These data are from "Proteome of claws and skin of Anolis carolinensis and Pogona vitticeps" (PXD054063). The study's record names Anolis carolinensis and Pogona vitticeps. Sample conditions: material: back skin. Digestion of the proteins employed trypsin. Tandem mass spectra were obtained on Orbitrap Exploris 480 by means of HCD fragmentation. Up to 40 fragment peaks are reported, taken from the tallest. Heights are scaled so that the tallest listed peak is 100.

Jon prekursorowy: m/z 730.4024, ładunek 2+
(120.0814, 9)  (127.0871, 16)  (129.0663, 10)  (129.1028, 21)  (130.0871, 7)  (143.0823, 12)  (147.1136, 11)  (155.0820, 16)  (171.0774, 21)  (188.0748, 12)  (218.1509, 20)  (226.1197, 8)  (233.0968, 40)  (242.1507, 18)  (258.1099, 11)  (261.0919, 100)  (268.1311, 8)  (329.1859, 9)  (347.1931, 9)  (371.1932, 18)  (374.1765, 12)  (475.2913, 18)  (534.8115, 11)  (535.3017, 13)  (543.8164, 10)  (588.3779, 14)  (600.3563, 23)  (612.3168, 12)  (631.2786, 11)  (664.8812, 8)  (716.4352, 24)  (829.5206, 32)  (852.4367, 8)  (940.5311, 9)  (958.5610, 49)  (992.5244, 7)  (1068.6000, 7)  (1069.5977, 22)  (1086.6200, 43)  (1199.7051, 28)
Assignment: MEIQEIQLKEAK (confidence 0.50); MELQEIQLKEAK (confidence 0.50)
I/L variants: identical fragment masses.
Assignments, assuming the first:
m/z 147.1136: y1+
m/z 218.1509: y2+
m/z 347.1931: y3+
m/z 475.2913: y4+
m/z 588.3779: y5+
m/z 716.4352: y6+
m/z 829.5206: y7+
m/z 958.5610: y8+
m/z 1086.6200: y9+
m/z 543.8164: y9++
m/z 1199.7051: y10+
m/z 600.3563: y10++
m/z 664.8812: y11++
m/z 261.0919: b2+
m/z 374.1765: b3+
m/z 631.2786: b5+
m/z 129.1028: y1-H2O+
m/z 130.0871: y1-NH3+
m/z 329.1859: y3-H2O+
m/z 1069.5977: y9-NH3+
m/z 534.8115: y9-H2O++
m/z 535.3017: y9-NH3++
m/z 233.0968: a2+
m/z 242.1507: internal-IQ
m/z 258.1099: internal-QE
m/z 371.1932: internal-EIQ